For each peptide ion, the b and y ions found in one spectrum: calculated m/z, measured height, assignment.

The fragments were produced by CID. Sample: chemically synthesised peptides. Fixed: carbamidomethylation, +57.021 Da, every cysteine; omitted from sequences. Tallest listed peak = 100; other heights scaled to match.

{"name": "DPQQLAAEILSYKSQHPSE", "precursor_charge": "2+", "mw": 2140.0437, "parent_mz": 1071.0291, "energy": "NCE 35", "productMz": [332.145, 469.204, 582.288, 644.830, 653.325, 684.295, 724.362, 812.390, 836.931, 853.405, 900.960, 905.460, 953.987, 964.989, 966.489, 975.453, 997.503, 1013.516, 1062.485, 1079.573, 1166.605, 1175.569, 1288.653, 1329.668, 1417.696, 1457.763, 1488.733, 1559.770, 1672.854, 1809.913], "RelativeIntensity": [2, 4, 6, 1, 5, 9, 5, 10, 3, 8, 4, 28, 3, 6, 13, 10, 13, 100, 12, 4, 5, 14, 10, 2, 6, 1, 8, 7, 5, 6], "label": ["y3", "y4", "b5", "y11++", "b6", "y6", "b7", "y7", "y15++", "b8", "y16++", "b16++", "b17++", "y17++", "b9", "y8", "b18++", "y18++", "y9", "b10", "b11", "y10", "y11", "b12", "y12", "b13", "y13", "y14", "y15", "b16"]}

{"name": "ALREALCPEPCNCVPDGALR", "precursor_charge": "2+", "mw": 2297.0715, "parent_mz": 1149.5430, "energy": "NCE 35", "productMz": [341.230, 416.262, 470.272, 541.309, 628.341, 629.787, 649.305, 654.393, 706.326, 727.410, 786.342, 814.424, 835.876, 884.402, 887.440, 911.477, 914.911, 970.427, 979.432, 1001.483, 1005.945, 1040.519, 1057.482, 1062.487, 1114.024, 1137.572, 1161.514, 1258.567, 1297.603, 1387.609, 1411.646, 1484.662, 1571.676, 1644.693, 1670.745, 1757.777, 1828.814, 1882.824, 1939.846, 1957.856], "RelativeIntensity": [2, 65, 2, 3, 7, 1, 1, 7, 1, 7, 2, 11, 1, 2, 3, 7, 3, 3, 2, 4, 7, 65, 8, 4, 5, 1, 2, 56, 4, 2, 5, 32, 3, 5, 22, 3, 4, 100, 2, 2], "label": ["b3", "y4", "b4", "b5", "y6", "y11++", "b11++", "b6", "b12++", "y7", "b13++", "b7", "b14++", "b15++", "y8", "b8", "y16++", "b17++", "y17++", "y9", "b18++", "b9", "y18++", "b19++", "y19++", "b10", "y10", "y11", "b11", "y12", "b12", "y13", "b13", "y14", "b14", "y15", "y16", "b16", "b17", "y17"]}

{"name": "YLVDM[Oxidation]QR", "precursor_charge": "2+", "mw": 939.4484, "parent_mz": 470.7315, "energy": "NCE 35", "productMz": [277.155, 303.178, 332.658, 376.223, 389.200, 450.213, 491.250, 565.240, 638.285, 664.308, 777.392], "RelativeIntensity": [48, 3, 5, 10, 3, 7, 3, 34, 1, 100, 3], "label": ["b2", "y2", "y5++", "b3", "y6++", "y3", "b4", "y4", "b5", "y5", "y6"]}

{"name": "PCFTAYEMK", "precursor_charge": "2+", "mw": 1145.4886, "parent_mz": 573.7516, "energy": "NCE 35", "productMz": [258.091, 278.153, 405.159, 407.196, 445.210, 506.207, 525.225, 577.244, 641.296, 740.307, 742.344, 869.350, 889.412, 1000.390, 1049.443], "RelativeIntensity": [33, 23, 14, 4, 1, 5, 9, 1, 13, 6, 31, 24, 100, 8, 29], "label": ["b2", "y2", "b3", "y3", "y7++", "b4", "y8++", "b5", "y5", "b6", "y6", "b7", "y7", "b8", "y8"]}

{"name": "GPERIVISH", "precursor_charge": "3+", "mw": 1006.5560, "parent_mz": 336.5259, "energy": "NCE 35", "productMz": [155.081, 156.077, 178.600, 220.616, 228.134, 243.109, 277.158, 284.124, 326.692, 356.193, 362.727, 383.235, 426.751, 427.248, 440.225, 455.261, 475.775, 553.309, 568.345, 652.378], "RelativeIntensity": [9, 16, 2, 4, 8, 11, 17, 8, 32, 60, 15, 2, 2, 100, 13, 22, 6, 6, 3, 2], "label": ["b2", "y1", "y3++", "b4++", "y4++", "y2", "b5++", "b3", "b6++", "y3", "y6++", "b7++", "b8++", "y7++", "b4", "y4", "y8++", "b5", "y5", "b6"]}

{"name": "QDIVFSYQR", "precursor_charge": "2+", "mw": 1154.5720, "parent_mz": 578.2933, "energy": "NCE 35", "productMz": [175.119, 244.093, 277.140, 303.178, 350.674, 357.177, 400.208, 456.245, 466.241, 514.264, 553.273, 603.314, 690.346, 700.341, 799.410, 853.409, 912.494, 981.468, 1027.521], "RelativeIntensity": [12, 15, 4, 10, 3, 20, 6, 30, 20, 21, 72, 8, 15, 100, 42, 4, 18, 9, 30], "label": ["y1", "b2", "y4++", "y2", "y5++", "b3", "y6++", "b4", "y3", "y8++", "y4", "b5", "b6", "y5", "y6", "b7", "y7", "b8", "y8"]}

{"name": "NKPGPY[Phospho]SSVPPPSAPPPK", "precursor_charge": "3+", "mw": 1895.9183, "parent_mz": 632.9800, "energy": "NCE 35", "productMz": [347.200, 395.727, 438.271, 444.253, 494.272, 505.721, 554.247, 596.340, 602.774, 693.393, 750.860, 778.861, 790.446, 827.897, 887.499, 911.366, 1010.434], "RelativeIntensity": [1, 2, 1, 100, 1, 14, 5, 2, 2, 2, 1, 2, 3, 2, 21, 1, 27], "label": ["y7++", "y8++", "y4", "y9++", "b5", "b9++", "b10++", "y6", "b11++", "y7", "y14++", "b15++", "y8", "y16++", "y9", "b8", "b9"]}

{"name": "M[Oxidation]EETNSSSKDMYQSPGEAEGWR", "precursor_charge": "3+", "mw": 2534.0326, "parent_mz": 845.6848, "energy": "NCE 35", "productMz": [277.085, 361.198, 374.175, 402.685, 406.128, 418.220, 451.212, 494.728, 505.708, 507.176, 547.262, 558.757, 563.222, 618.299, 621.218, 628.742, 640.289, 705.809, 708.250, 710.274, 747.342, 763.322, 774.303, 795.283, 804.363, 817.819, 827.370, 866.345, 870.886, 882.315, 894.856, 901.416, 914.402, 957.918, 959.378, 988.448, 994.896, 1010.410, 1014.939, 1059.417, 1065.463, 1087.928, 1116.507, 1125.436, 1129.985, 1180.968, 1194.506, 1256.477, 1279.570, 1419.540, 1547.599, 1634.631], "RelativeIntensity": [2, 2, 1, 2, 5, 7, 23, 8, 1, 2, 6, 9, 7, 18, 4, 5, 7, 4, 17, 9, 11, 6, 29, 8, 18, 100, 58, 3, 7, 19, 4, 100, 11, 13, 11, 44, 9, 2, 34, 50, 19, 2, 16, 4, 8, 9, 11, 9, 5, 8, 5, 7], "label": ["b2", "y2", "y6++", "y7++", "b3", "y3", "y8++", "y9++", "b9++", "b4", "y4", "y10++", "b10++", "y5", "b5", "b11++", "y11++", "y12++", "b6", "b12++", "y6", "y13++", "b13++", "b7", "y7", "b14++", "y14++", "b15++", "y15++", "b8", "b16++", "y8", "y16++", "y17++", "b17++", "y9", "b18++", "b9", "y18++", "b19++", "y19++", "b20++", "y10", "b10", "y20++", "b21++", "y21++", "b11", "y11", "b12", "b13", "b14"]}